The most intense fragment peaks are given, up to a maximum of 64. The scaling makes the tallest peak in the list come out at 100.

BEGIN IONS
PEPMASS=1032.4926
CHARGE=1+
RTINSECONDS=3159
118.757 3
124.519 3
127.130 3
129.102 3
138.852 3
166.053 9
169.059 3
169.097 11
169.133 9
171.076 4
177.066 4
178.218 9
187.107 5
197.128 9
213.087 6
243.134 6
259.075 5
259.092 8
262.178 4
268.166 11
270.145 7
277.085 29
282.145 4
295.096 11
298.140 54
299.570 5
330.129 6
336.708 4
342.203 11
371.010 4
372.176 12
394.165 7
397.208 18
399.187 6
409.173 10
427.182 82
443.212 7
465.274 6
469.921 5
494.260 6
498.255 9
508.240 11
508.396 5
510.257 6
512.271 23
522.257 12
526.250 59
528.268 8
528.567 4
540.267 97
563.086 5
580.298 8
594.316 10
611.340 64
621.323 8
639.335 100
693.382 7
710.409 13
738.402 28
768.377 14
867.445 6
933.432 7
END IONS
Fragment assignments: 166.053 (y1 +M[Oxidation]) | 295.096 (y2 +E) | 394.165 (y3 +V) | 933.432 (y8) | 197.128 (b2 +VP) | 268.166 (b3 +A) | 397.208 (b4 +E) | 526.250 (b5 +E) | 639.335 (b6 +L) | 738.402 (b7 +V) | 867.445 (b8 +E) | 277.085 (y2-H2O) | 508.240 (b5-H2O) | 621.323 (b6-H2O) | 169.133 (a2) | 498.255 (a5) | 611.340 (a6) | 710.409 (a7) | 298.140 (int. PAE) | 330.129 (int. AEE) | 342.203 (int. ELV) | 372.176 (int. EEL) | 427.182 (int. PAEE) | 443.212 (int. AEEL) | 540.267 (int. PAEEL)
Matches:
1. VPAEELVEM[Oxidation] [99%]
Modifications: oxidation on M9; Chemical formula: C44H73N9O17S; Theoretical neutral mass: 1031.4845 Da; Error: +0.8 ppm; Intensity explained: 74%; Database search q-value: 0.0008; From protein: A-kinase anchor protein 12 (AKAP12, Q02952); Position in protein: 442-450; Organism: Homo sapiens; Order not fixed by the main ion series: none

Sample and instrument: The origin of the sample is Homo sapiens. Recorded for this sample: extract: HLA-I bound peptides (immunoprecipitation). No enzymatic digestion preceded the measurement of these peptides. Instrument: Orbitrap Fusion Lumos (fragmentation by HCD).